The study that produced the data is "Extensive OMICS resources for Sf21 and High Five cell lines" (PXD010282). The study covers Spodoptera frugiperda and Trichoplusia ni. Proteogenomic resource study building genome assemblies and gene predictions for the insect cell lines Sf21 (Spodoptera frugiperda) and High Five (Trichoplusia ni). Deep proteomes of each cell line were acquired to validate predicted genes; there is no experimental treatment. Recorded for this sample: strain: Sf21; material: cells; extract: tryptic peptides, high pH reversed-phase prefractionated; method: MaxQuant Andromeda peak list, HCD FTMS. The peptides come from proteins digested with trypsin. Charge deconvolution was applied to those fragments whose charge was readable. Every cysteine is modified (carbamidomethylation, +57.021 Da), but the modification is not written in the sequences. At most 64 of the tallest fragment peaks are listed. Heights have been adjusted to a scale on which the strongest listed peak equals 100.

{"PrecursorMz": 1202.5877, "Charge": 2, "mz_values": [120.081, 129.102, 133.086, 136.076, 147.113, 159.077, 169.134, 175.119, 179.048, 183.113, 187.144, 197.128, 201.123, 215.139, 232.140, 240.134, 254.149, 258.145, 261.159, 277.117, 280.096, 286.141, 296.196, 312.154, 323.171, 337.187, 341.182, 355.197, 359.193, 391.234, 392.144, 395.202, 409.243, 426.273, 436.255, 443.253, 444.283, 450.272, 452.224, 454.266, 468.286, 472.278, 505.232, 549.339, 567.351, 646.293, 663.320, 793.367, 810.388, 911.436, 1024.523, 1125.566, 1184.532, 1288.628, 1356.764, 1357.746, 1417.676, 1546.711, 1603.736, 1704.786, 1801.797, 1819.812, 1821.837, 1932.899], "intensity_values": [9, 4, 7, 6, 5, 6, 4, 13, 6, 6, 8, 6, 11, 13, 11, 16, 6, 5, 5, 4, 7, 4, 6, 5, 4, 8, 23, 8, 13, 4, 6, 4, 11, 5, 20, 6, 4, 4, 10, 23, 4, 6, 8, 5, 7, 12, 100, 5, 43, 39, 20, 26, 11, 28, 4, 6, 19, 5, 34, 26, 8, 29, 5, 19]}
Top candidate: GTVTLLDTGEEYTLTFPNGYGR - near certain
Modified residues: none; Molecular formula: C107H162N26O37; Matched intensity: 78%
Marked peaks: 120.08 = imm. F, 136.08 = imm. Y, 159.08 = b2, 175.12 = y1, 183.11 = internal TV-H2O, 187.14 = internal TL-CO, 197.13 = internal TL-H2O, 201.12 = internal TV, 215.14 = internal TL, 232.14 = y2, 240.13 = b3-H2O, 258.15 = b3, 341.18 = b4-H2O, 359.19 = b4, 395.20 = y3, 443.25 = internal TLLD, 444.28 = a5, 452.22 = y4, 454.27 = b5-H2O, 472.28 = b5, 567.35 = b6-H2O, 646.29 = y6-NH3, 663.32 = y6, 793.37 = y7-NH3, 810.39 = y7, 911.44 = y8, 1024.52 = y9, 1125.57 = y10, 1288.63 = y11, 1417.68 = y12, 1546.71 = y13, 1603.74 = y14, 1704.79 = y15, 1801.80 = y16-H2O, 1819.81 = y16, 1932.90 = y17